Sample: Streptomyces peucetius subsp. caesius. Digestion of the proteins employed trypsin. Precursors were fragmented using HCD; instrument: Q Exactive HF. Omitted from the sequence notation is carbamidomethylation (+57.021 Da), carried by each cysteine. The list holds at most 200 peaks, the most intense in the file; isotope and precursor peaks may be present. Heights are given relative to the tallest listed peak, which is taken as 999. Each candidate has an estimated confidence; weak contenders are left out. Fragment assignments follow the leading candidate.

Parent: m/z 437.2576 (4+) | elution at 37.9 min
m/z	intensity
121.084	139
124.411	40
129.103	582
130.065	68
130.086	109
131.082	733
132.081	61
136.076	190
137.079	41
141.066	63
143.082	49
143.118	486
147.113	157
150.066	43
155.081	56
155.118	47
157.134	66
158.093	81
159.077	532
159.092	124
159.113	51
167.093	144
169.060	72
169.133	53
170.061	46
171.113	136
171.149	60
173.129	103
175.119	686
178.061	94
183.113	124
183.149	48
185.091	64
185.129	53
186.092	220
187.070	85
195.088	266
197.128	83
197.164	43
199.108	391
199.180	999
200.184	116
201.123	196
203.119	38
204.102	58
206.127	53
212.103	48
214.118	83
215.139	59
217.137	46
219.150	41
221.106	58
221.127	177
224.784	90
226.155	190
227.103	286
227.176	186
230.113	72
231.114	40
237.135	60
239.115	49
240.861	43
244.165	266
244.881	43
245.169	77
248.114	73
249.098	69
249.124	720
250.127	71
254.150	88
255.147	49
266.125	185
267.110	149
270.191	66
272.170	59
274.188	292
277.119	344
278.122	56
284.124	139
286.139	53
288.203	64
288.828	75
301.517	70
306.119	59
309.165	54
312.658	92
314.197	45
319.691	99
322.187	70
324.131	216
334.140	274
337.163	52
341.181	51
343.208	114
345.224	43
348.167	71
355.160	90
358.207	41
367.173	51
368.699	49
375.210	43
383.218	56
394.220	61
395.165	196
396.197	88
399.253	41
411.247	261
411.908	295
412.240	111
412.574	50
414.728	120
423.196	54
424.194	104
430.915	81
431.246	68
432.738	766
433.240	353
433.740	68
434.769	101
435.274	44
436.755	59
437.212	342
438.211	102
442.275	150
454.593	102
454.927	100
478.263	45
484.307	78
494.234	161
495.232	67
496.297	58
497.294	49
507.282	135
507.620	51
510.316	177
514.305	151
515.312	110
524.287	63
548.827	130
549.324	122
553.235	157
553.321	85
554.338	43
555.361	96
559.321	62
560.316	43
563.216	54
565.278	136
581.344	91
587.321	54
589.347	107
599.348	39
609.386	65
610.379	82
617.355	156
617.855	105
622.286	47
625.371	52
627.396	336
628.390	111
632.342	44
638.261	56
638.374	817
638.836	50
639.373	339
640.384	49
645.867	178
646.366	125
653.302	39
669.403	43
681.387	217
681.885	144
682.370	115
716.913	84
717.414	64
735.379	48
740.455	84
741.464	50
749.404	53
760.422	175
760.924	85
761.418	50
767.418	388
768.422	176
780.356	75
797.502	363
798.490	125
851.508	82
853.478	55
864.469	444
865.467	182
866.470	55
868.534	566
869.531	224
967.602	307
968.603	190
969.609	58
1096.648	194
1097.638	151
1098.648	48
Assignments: 147.113 (y1), 244.165 (y2), 358.207 (y3), 514.305 (y4), 627.396 (y5), 314.197 (y5++), 797.502 (y7), 399.253 (y7++), 868.534 (y8), 434.769 (y8++), 967.602 (y9), 484.307 (y9++), 1096.648 (y10), 548.827 (y10++), 617.355 (y11++), 411.908 (y11+++), 645.867 (y12++), 430.915 (y12+++), 681.387 (y13++), 454.593 (y13+++), 716.913 (y14++), 760.422 (y15++), 507.282 (y15+++), 227.176 (b2), 560.316 (b12++), 129.103 (y1-H2O), 130.086 (y1-NH3), 226.155 (y2-H2O), 341.181 (y3-NH3), 496.297 (y4-H2O), 851.508 (y8-NH3), 632.342 (b7-H2O), 199.180 (a2), 212.103 (int. SAA-H2O), 230.113 (int. SAA), 266.125 (int. AGH), 306.119 (int. GHE-H2O), 324.131 (int. GHE), 337.163 (int. AAGH), 395.165 (int. AGHE), 423.196 (int. GHEV), 437.212 (int. HEVA), 200.184 (a2 M+1), 245.169 (y2 M+1), 412.240 (y11+++ M+1), 412.574 (y11+++ M+2), 431.246 (y12+++ M+1), 435.274 (y8++ M+1), 438.211 (int. HEVA M+1), 454.927 (y13+++ M+1), 507.620 (y15+++ M+1), 549.324 (y10++ M+1), 617.855 (y11++ M+1), 646.366 (y12++ M+1), 681.885 (y13++ M+1), 717.414 (y14++ M+1), 760.924 (y15++ M+1), 869.531 (y8 M+1), 968.603 (y9 M+1), 969.609 (y9 M+2)
Shortlist:
- LLSAAGHEVAGIIRNPK: confident
PTMs: none | Bonds covered: 14 of 16